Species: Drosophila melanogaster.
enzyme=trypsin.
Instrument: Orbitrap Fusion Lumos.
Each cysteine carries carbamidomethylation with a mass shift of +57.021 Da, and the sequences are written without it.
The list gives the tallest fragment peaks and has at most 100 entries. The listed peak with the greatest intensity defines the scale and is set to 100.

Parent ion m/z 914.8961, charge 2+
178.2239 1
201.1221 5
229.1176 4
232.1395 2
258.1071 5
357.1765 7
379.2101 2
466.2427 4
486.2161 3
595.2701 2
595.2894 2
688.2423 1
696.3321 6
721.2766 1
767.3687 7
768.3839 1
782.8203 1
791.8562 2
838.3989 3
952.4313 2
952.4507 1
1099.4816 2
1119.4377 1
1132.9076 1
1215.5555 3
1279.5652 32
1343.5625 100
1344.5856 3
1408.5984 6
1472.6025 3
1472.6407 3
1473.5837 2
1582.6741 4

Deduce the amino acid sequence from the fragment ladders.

Precursor at m/z 914.8961 and 2+, hence neutral mass 1827.778 Da.

For the y series, read from the C-terminus and start from water plus a proton (19.018):
y2 232.1395: +213.1217 = a gap consistent with G + R, or N + V
y3 379.2101: +147.0706 = F
y4 466.2427: +87.0326 = S
y5 595.2894: +129.0467 = E
y6 696.3321: +101.0427 = T
y7 767.3687: +71.0366 = A
y8 838.3989: +71.0302 = A
y9 952.4507: +114.0518 = N
y10 1099.4816: +147.0309 = M(+15.99)
y12 1343.5625: +244.0809 = a gap consistent with D + E, or M(+15.99) + P
y13 1472.6025: +129.0400 = E
From the final y ion to the full peptide (MH+): 356.18 = unidentified residues

The b-ion series, read from the N-terminus, with a start of 1.007 (one proton):
b2 229.1176: +228.1103 = a gap consistent with D + L/I, or E + V, or M + P
b3 357.1765: +128.0589 = Q
b4 486.2161: +129.0396 = E

That gives {228.1103}QE{244.0809}M(ox)NAATESF{213.1217}; these steps do not settle the rest.

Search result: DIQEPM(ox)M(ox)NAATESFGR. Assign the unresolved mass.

Gap 228.1103 -> DI (228.111)
Gap 244.0809 -> PM(ox) (244.088)
Gap 213.1217 -> GR (213.123)
Calculated mass 1827.777 Da; observed 1827.778 Da.

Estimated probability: 0.99
Peak identities: 232.1395 y2 +GR; 379.2101 y3 +F; 466.2427 y4 +S; 595.2894 y5 +E; 696.3321 y6 +T; 767.3687 y7 +A; 838.3989 y8 +A; 952.4507 y9 +N; 1099.4816 y10 +M(ox); 1343.5625 y12 +PM(ox); 1472.6025 y13 +E; 229.1176 b2 +DI; 357.1765 b3 +Q; 486.2161 b4 +E; 1279.5652 y12-CH4SO; 1582.6741 y14-H2O; 201.1221 a2; 258.1071 QE internal